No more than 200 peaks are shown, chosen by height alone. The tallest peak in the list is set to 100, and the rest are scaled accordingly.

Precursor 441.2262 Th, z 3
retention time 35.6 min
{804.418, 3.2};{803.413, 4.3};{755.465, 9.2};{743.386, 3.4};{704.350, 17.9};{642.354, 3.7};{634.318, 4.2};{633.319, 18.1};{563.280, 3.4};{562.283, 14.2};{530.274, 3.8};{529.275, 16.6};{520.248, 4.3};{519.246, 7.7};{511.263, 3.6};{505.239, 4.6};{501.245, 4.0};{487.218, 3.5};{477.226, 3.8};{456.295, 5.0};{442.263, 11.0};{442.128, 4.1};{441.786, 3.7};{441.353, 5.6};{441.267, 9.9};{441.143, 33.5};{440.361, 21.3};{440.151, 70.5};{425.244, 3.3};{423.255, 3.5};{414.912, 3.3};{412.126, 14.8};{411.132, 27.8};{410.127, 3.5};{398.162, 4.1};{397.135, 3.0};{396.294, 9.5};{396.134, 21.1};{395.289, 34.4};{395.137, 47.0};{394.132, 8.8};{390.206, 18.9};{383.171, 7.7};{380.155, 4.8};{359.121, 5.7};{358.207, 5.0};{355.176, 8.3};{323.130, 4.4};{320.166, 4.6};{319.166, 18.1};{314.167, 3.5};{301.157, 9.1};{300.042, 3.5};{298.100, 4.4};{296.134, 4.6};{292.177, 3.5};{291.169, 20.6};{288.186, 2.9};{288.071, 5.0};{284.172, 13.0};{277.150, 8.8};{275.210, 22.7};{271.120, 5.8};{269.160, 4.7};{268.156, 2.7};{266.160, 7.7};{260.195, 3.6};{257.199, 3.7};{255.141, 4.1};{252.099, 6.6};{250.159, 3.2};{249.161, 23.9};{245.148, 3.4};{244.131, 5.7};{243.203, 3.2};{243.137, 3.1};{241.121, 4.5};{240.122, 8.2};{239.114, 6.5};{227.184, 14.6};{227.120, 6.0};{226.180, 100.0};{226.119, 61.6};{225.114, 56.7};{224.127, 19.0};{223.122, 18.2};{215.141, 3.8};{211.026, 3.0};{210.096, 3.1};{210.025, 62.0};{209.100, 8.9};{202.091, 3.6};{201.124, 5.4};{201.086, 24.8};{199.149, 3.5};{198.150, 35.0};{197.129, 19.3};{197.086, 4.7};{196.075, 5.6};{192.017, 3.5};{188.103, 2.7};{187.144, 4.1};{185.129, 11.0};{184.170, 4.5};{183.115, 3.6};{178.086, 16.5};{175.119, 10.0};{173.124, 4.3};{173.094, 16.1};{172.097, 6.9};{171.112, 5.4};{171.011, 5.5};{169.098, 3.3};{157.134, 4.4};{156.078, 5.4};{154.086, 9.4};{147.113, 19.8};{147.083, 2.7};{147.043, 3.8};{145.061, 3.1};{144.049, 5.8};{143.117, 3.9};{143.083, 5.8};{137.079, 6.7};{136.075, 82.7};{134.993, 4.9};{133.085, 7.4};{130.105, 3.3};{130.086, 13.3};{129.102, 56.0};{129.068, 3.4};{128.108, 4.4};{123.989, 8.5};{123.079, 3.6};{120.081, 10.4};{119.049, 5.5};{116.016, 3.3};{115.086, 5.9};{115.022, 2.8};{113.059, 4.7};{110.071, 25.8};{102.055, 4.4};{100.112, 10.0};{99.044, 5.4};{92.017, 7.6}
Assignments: 102.055 is Imm-E, 129.102 is y1-H2O, 130.086 is y1-NH3, 130.105 is y1-H2O iso1, 136.075 is Imm-Y, 137.079 is Imm-Y iso1, 147.113 is y1, 178.086 is a1, 244.131 is y4-H2O 2+, 257.199 is y2-H2O, 275.210 is y2, 291.169 is a2, 301.157 is b2-H2O, 319.166 is b2, 359.121 is int. AGDD, 390.206 is b3, 519.246 is b4, 520.248 is b4 iso1, 562.283 is y5, 633.319 is y6, 634.318 is y6 iso1, 704.350 is y7, 803.413 is y8, 804.418 is y8 iso1
Match: [Acetyl]-YLAEVAAGDDKK
Posterior probability: 85%
Modifications: acetylation on the N-terminus
Molecular formula: C58H92N14O21
Mass error: +0.5 ppm
Matched intensity: 23%
Cleavages seen: 8 of 11
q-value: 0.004
Protein: 14-3-3 protein zeta/delta (Ywhaz, P63101)
Position in protein: 128-139
Protein's organism: Mus musculus
Observed mass: 1320.657 Da
Order not shown by the fragments: Y1-L2, G8-D10

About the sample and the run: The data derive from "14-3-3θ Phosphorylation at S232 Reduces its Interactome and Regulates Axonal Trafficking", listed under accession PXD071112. The sample under study is from Mus musculus. Sample details: material: cerebral cortex; genotype: 14-3-3θ S232A knock-in; sex: male; time: 3 months of age; extract: anti-14-3-3θ immunoprecipitation. The digest was prepared with trypsin. The measurements used LTQ Orbitrap Velos as the mass spectrometer and HCD for fragmentation.